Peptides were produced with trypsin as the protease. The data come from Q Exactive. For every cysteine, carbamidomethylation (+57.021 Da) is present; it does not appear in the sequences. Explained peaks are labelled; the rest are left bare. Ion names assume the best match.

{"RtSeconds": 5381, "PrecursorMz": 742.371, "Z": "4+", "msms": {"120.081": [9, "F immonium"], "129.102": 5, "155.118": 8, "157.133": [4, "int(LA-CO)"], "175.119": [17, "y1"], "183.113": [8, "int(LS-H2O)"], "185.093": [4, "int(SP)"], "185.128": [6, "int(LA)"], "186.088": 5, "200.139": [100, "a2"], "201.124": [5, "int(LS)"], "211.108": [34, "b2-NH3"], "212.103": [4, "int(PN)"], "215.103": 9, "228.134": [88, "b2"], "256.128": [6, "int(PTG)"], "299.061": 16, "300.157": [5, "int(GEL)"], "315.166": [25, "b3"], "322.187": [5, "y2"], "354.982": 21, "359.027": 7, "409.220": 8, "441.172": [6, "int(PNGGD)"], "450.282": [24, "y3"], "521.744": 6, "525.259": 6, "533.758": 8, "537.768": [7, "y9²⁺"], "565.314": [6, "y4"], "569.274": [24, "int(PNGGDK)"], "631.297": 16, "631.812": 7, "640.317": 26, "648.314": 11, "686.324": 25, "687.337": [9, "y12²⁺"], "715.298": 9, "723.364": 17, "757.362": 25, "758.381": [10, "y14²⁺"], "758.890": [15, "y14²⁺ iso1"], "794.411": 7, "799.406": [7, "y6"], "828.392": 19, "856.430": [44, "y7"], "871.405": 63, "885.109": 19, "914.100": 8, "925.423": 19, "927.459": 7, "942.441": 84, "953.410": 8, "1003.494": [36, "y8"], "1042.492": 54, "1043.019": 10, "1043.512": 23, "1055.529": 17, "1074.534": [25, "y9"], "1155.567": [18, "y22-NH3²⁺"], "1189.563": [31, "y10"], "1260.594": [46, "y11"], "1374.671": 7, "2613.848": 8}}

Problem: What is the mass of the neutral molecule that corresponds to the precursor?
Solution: It comes to 2965.455 Da, via (m/z − 1.00728) × 4.

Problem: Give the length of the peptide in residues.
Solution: It has 29 residues.

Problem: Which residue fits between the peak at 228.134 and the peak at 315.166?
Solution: The gap is 87.032, which matches serine (S), residue mass 87.032.

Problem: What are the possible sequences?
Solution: NLSPNGGDKPTGELAAAIADAFGSFDKFR
Conf.: near certain, 99%
Next best: n/a

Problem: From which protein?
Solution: Superoxide dismutase [Fe] (sodB, P9WGE7), residues 82 to 110.